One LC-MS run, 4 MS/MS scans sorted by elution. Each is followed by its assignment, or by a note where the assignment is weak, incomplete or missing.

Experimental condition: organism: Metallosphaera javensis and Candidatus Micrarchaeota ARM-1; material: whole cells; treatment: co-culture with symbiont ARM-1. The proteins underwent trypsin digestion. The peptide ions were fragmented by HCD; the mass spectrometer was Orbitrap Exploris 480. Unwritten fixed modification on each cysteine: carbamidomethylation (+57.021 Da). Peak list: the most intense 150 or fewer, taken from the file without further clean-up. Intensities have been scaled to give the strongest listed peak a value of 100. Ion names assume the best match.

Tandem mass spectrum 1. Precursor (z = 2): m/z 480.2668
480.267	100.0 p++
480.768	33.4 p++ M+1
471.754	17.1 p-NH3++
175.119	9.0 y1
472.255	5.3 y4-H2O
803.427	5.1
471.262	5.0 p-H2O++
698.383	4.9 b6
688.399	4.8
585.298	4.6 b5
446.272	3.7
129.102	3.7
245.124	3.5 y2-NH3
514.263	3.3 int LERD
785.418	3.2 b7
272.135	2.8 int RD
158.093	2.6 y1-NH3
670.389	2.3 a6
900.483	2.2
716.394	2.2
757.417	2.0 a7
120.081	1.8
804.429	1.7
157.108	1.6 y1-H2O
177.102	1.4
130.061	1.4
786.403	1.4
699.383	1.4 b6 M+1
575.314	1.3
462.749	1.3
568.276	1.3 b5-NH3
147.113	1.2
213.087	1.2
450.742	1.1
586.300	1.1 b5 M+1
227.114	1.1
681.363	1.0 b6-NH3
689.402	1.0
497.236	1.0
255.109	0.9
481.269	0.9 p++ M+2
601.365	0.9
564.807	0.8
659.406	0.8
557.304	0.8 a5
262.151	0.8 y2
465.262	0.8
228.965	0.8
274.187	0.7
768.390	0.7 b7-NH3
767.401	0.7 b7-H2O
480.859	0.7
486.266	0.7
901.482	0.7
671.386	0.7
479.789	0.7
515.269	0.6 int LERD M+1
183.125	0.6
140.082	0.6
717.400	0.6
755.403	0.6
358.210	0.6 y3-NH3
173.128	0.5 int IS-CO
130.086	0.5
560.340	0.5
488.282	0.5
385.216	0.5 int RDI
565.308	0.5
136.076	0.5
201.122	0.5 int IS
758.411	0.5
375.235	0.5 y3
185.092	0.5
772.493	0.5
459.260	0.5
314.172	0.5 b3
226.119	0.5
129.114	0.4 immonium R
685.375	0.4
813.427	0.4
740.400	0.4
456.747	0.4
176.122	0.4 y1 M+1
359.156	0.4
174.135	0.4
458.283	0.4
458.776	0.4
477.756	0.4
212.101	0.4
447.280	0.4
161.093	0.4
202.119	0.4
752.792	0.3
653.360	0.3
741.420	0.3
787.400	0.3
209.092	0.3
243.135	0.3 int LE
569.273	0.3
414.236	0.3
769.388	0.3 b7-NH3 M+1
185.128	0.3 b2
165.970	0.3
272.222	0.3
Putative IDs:
  ALERDISR: 0.55

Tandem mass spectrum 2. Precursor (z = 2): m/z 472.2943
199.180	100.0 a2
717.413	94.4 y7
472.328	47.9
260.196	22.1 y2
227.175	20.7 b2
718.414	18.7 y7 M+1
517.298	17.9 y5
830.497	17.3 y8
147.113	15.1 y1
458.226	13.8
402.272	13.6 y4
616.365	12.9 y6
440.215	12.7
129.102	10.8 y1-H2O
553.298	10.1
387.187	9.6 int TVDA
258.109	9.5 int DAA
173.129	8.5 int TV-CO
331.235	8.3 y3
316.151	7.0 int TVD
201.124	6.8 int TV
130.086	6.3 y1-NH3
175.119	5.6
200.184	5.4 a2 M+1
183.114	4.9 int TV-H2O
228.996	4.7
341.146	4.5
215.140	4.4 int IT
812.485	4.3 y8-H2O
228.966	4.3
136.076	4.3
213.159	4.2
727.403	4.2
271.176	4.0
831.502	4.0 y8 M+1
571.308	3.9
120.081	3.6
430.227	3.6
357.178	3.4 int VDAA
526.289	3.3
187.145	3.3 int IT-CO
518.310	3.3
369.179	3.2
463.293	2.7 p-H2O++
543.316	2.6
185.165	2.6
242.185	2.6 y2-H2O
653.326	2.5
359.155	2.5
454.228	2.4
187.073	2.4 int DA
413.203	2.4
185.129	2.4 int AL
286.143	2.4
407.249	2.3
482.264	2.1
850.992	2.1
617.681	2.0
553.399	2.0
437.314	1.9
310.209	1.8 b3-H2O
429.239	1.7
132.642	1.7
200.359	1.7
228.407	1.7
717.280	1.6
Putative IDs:
  IITVDAALK: 0.99

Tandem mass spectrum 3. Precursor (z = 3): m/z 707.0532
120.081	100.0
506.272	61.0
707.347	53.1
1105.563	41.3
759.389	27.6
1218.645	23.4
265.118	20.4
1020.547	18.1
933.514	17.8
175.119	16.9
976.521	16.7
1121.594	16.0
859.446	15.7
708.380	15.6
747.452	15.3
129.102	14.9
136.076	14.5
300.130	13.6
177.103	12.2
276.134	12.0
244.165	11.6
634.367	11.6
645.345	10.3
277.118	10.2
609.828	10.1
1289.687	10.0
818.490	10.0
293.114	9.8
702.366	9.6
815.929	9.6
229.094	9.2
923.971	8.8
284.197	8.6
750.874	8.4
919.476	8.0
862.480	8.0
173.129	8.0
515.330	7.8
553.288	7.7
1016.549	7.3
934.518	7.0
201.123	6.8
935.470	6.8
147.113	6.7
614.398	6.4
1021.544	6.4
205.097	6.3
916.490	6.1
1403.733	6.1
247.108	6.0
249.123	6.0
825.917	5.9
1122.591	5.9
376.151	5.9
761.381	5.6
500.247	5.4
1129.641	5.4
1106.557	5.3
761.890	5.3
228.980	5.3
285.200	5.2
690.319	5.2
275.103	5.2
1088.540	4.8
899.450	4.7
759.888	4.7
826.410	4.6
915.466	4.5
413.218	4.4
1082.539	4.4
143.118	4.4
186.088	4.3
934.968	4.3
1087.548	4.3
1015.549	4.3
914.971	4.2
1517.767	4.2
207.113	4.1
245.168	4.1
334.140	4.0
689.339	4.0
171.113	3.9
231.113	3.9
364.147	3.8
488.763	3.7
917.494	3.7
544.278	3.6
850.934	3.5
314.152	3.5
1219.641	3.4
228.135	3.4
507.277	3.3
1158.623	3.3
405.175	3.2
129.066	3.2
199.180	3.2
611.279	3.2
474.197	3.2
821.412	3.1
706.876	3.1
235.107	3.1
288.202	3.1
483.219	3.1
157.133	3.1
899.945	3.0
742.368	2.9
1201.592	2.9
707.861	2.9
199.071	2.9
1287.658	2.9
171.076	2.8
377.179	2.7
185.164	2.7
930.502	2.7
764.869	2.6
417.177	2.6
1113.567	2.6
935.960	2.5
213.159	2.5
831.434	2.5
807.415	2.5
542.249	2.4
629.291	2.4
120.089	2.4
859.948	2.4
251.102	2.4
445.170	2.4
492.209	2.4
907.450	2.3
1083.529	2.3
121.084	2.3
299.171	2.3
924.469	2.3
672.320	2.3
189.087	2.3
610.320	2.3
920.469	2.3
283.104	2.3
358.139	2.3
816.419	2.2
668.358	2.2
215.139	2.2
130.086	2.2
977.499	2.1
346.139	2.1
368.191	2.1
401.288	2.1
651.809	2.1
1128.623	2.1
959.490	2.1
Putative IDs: no reliable match

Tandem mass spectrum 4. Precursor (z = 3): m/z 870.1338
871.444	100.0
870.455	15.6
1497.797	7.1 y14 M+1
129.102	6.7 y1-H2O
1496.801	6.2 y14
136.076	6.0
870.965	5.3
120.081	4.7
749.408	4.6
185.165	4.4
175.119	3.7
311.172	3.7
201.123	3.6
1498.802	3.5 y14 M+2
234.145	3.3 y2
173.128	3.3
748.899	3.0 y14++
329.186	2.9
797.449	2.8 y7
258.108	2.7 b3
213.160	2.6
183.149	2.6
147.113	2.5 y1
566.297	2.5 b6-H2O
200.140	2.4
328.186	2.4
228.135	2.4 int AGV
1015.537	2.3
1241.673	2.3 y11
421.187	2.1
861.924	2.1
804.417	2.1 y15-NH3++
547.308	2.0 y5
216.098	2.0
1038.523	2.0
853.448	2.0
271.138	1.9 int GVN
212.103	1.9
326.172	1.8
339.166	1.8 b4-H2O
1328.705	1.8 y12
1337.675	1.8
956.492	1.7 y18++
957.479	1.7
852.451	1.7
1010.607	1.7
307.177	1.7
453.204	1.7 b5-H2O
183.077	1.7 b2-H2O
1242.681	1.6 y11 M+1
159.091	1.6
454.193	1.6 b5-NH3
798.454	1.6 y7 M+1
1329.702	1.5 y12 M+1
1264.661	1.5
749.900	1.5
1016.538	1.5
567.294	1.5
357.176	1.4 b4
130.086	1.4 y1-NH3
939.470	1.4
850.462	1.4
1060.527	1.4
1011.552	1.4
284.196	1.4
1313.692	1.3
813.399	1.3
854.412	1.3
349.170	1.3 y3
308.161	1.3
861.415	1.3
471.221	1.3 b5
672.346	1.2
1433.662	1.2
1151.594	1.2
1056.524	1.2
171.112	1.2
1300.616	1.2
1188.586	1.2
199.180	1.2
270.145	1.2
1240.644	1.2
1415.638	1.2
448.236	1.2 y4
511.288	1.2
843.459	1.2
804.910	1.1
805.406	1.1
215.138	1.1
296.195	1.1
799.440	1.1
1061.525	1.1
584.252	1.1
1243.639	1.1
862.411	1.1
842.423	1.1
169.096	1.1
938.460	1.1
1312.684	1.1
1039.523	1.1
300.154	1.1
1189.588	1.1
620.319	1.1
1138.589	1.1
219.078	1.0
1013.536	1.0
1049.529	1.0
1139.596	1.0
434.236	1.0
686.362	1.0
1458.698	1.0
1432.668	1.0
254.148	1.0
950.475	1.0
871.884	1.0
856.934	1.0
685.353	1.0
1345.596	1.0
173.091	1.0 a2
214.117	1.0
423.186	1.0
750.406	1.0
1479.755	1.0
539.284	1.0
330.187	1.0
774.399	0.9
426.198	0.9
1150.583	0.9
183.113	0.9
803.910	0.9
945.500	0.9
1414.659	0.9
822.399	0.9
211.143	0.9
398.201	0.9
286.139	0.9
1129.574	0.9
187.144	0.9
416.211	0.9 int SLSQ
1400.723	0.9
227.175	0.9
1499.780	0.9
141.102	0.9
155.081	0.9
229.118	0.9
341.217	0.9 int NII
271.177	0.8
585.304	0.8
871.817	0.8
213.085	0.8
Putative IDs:
  EAGVNIISLSQPASETTIHIVVDSK: 0.99